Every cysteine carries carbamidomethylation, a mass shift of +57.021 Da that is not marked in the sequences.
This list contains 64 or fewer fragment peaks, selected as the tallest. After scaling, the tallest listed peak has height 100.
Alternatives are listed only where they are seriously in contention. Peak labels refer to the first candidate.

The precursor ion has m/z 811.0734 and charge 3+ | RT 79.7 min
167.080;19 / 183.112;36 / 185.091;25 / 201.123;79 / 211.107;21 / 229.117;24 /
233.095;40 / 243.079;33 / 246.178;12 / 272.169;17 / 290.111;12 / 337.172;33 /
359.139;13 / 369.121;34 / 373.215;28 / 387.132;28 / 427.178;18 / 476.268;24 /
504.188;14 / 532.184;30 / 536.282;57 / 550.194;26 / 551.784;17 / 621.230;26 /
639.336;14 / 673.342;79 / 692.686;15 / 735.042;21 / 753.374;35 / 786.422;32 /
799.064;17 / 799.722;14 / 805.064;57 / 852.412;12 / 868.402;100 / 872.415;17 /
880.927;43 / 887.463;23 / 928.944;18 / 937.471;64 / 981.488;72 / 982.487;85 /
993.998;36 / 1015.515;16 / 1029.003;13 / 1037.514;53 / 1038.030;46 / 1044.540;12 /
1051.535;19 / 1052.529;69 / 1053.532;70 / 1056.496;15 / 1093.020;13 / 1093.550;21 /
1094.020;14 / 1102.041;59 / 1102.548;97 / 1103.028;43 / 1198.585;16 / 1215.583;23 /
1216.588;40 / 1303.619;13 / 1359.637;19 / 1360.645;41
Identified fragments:
a2	201.123
b2-H2O	211.107
b2	229.117
y2	272.169
y5^2	337.172
y3	373.215
b4-H2O	427.178
y4	536.282
y9^2	551.784
y5	673.342
y6	786.422
precursor-H2O^3	805.064
y14^2	852.412
y15-NH3^2	872.415
y15^2	880.927
y7	887.463
y16-NH3^2	928.944
y16^2	937.471
y17^2	993.998
y8	1015.515
y18-NH3^2	1029.003
y18^2	1037.514
b10-H2O	1051.535
b10-NH3	1052.529
b10-NH3 iso1	1053.532
y19-H2O^2	1093.020
y19-NH3^2	1093.550
y19^2	1102.041
y9	1102.548
b11	1198.585
y10-H2O	1215.583
y10-NH3	1216.588
Best hit: EVESLIGRGQEMSQTIHYTPR
P(correct): 0.99
Modifications: none; Chemical formula: C103H167N31O35S; Calculated monoisotopic mass: 2430.1962 Da; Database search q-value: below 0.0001; Source protein: ClpC (BATR1942_19040, A0ABN3ZFB9); Protein positions: 63-83

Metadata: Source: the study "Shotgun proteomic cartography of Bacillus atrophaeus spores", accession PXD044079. Sample origin: Bacillus atrophaeus ATCC 9372. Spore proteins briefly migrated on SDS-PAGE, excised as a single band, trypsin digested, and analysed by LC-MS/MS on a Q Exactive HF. Sample details: strain: ATCC 9372; material: spores; extract: SDS-PAGE single band, trypsin digest. Proteins were digested with trypsin. For these measurements the instrument was Q Exactive HF.